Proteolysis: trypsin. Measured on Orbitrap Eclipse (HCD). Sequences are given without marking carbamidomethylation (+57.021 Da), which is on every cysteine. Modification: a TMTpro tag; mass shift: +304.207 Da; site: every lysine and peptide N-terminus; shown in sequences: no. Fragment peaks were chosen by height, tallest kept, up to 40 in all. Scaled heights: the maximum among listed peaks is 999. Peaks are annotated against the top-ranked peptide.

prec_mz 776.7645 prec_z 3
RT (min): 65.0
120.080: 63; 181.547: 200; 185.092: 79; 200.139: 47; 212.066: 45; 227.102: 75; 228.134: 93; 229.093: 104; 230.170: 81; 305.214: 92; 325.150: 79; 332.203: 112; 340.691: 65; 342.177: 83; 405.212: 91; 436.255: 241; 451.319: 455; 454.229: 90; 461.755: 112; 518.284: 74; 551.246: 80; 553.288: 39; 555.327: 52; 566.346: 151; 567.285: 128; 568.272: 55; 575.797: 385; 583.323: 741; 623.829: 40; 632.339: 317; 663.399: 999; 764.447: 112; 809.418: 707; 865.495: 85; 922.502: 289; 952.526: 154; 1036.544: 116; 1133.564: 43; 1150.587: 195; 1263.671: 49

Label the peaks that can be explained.
immonium F at 120.080, int(LN-CO) at 200.139, int(PE) at 227.102, int(LN) at 228.134, int(NN) at 229.093, tag ion at 305.214, y3++ at 332.203, int(LNN) at 342.177, b1 at 436.255, y1 at 451.319, int(PELN) at 454.229, a2 at 555.327, y2 at 566.346, int(PELNN) at 568.272, b2 at 583.323, y3 at 663.399, y4 at 764.447, b4 at 809.418, y5 at 865.495, b5 at 922.502, y6 at 952.526, b6 at 1036.544, b7-NH3 at 1133.564, b7 at 1150.587, b8 at 1263.671

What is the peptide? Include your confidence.
1. MFPELNNLLSTTPDK (0.99)

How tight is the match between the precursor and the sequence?
Theoretical m/z = 776.7637, thus error = +1.1 ppm.